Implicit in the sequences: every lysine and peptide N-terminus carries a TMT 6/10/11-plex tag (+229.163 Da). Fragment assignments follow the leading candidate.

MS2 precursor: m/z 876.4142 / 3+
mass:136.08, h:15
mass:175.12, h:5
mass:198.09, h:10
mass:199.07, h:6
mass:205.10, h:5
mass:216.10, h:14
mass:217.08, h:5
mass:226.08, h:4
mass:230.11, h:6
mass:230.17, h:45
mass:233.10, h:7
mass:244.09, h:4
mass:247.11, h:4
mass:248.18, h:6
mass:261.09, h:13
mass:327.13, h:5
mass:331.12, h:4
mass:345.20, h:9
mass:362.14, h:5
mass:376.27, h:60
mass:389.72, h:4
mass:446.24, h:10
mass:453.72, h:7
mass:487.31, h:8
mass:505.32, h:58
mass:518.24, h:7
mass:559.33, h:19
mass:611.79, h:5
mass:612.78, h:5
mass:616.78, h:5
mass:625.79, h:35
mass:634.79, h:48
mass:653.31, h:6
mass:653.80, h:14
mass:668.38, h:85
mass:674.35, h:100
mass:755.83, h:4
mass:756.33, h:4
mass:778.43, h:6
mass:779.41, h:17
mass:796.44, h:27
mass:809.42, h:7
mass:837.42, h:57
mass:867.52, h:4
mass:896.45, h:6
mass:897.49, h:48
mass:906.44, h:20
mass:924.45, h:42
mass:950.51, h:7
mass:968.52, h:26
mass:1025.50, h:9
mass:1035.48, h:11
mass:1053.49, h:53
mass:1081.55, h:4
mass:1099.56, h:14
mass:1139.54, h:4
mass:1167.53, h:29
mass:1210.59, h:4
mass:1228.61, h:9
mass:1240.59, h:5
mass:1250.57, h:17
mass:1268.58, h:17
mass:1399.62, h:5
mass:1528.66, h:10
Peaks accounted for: {"y1 +K": 376.27, "y2 +E": 505.32, "y3 +Y": 668.38, "y4 +Q": 796.44, "y5 +T": 897.49, "y6 +A": 968.52, "y7 +M": 1099.56, "y8 +E": 1228.61, "b1 +D": 345.20, "b2 +T": 446.24, "b3 +L": 559.33, "b4 +D": 674.35, "b5 +Y": 837.42, "b6 +S": 924.45, "b7 +E": 1053.49, "b8 +N": 1167.53, "b9 +T": 1268.58, "b10 +M": 1399.62, "b11 +E": 1528.66, "y2-18": 487.31, "y4-18": 778.43, "y4-17": 779.41, "y4-18^2": 389.72, "y6-18": 950.51, "y7-18": 1081.55, "y8-18": 1210.59, "b6-18": 906.44, "b7-18": 1035.48, "b9-18": 1250.57, "a5": 809.42, "a6": 896.45, "a7": 1025.50, "a8": 1139.54, "a9": 1240.59, "NT-18 internal": 198.09, "SE-18 internal": 199.07, "TM-28 internal": 205.10, "NT internal": 216.10, "SE internal": 217.08, "EN-18 internal": 226.08, "TQ internal": 230.11, "TM internal": 233.10, "EN internal": 244.09, "ME internal": 261.09, "SEN internal": 331.12, "TME internal": 362.14, "immonium Y": 136.08, "cleaved tag": 230.17}
Proposed sequence: DTLDYSENTMEMATQYEK
Assignment confidence: near certain, 99%
Modifications: only the fixed ones; Elemental formula: C106[13C]8H177N23[15N]2O41S2; Monoisotopic mass: 2626.2184 Da; Error: +0.9 ppm; Explained intensity: 85%; Bond coverage: 17 of 17; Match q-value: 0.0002; Observed mass: 2626.221 Da

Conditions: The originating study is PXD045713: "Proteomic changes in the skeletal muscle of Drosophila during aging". The material is from Drosophila melanogaster. Sample conditions: run type: fraction series; strain: w1118; material: thorax (skeletal muscle), male; mixed conditions: age 1 week and 8 weeks; fraction: 1. The digesting enzyme was trypsin. Acquisition: HCD on Orbitrap Fusion.